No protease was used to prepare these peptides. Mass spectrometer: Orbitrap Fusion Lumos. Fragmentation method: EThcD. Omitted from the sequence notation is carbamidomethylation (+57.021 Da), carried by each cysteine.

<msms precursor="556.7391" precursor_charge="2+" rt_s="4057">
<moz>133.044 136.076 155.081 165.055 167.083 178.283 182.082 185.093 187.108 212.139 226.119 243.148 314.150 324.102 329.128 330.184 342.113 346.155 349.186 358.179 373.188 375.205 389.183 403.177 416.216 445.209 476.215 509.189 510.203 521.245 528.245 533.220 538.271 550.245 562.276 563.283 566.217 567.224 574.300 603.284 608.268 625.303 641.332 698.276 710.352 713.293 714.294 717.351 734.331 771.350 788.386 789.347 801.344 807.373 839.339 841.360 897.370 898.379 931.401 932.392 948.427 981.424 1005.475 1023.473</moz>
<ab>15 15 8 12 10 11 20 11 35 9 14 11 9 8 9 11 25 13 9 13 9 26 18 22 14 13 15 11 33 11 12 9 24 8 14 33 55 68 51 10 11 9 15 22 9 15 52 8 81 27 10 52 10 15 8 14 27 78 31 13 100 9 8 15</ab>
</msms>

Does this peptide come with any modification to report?
Nope.

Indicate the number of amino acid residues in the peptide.
Peptide length = 10 residues.

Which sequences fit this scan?
1. DVPSFGPACY 99%

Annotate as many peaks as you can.
imm C(cam) 133.044
imm Y 136.076
internal GP 155.081
internal PS-H2O 167.083
y1 182.082
internal PS 185.093
a2 187.108
internal GPA 226.119
y2-H2O 324.102
internal PAC 329.128
y2 342.113
internal FGPA 373.188
internal PSFG 389.183
c4 416.216
y4 510.203
b5-H2O 528.245
c5-H 562.276
c5 563.283
y5 567.224
b6 603.284
z6 698.276
y6 714.294
c7 717.351
c8 788.386
y8 898.379
b9 931.401
c9 948.427
z9 981.424

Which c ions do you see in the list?
c4, c5, c7, c8 and c9.